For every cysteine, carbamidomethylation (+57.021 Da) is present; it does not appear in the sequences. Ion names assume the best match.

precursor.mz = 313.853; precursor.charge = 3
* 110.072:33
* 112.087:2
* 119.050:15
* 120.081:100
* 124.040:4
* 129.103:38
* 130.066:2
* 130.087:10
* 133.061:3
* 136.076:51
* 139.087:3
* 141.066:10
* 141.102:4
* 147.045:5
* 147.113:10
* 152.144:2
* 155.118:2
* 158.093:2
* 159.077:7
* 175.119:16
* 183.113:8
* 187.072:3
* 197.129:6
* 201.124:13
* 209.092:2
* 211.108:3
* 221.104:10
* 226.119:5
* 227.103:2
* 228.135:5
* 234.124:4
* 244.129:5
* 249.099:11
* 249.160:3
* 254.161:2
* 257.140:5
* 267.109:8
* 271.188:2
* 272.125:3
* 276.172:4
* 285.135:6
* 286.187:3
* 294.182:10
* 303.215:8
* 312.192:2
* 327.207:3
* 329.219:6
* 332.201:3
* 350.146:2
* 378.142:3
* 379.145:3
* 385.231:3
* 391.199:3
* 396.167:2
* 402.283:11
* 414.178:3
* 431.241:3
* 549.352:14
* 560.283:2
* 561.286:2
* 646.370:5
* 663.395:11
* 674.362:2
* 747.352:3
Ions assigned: {"y1": 147.113, "y2": 294.182, "y3²⁺": 197.129, "y4": 549.352, "y6": 663.395, "y6²⁺": 332.201, "b4": 391.199, "b6": 646.370, "y1-H2O": 129.103, "y1-NH3": 130.087, "y2-H2O": 276.172, "a2": 249.160, "imm. R-NH3": 112.087, "imm. F": 120.081, "imm. Y": 136.076}
Candidate: LYGGRVFK
Confidence in the match: 98%
Chemical formula: C45H70N12O10
Share of listed intensity explained: 50%
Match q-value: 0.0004
Protein match: FERM and PDZ domain-containing protein 4 (Frmpd4, A2AFR3)
Residues: 418-425
Order taken from the database: L1-Y2

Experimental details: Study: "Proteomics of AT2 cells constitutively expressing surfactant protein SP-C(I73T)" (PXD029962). The sample was prepared from Mus musculus. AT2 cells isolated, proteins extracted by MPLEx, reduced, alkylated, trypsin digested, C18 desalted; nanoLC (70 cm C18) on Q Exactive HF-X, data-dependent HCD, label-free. The sample: strain: C57BL/6J; material: isolated lung alveolar type 2 cells; genotype: Sftpc I73T knock-in with Emc3 deletion in AT2 cells (I73T/CreERT;Emc3 flox/flox). Proteins were digested with trypsin. Which fragmentation method? HCD.